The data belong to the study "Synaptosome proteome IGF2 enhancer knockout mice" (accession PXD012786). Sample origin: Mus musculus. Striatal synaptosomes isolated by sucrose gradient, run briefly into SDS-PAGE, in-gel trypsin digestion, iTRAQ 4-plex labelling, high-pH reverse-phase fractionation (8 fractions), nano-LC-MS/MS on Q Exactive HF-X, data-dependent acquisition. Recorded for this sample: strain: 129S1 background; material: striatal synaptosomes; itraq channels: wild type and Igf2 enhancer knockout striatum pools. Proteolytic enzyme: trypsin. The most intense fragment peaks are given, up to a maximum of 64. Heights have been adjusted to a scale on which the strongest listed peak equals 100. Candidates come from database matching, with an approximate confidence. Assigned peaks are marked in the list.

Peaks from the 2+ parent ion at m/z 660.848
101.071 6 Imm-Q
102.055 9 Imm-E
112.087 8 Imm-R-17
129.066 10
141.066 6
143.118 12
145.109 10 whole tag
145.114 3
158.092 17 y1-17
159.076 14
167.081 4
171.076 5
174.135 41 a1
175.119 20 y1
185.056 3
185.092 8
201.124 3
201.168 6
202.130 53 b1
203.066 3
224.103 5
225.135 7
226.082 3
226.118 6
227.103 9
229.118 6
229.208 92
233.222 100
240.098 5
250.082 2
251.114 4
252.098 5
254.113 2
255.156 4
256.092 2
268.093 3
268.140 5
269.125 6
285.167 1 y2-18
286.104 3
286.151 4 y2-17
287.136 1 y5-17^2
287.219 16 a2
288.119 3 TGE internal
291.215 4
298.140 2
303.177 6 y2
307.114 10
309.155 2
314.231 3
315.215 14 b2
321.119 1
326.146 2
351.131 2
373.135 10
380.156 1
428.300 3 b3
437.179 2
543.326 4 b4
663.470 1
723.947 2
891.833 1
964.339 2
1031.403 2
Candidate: [+144.1021]-GIIDSTTGEQR
Conf.: moderate
Observed mass: 1319.681 Da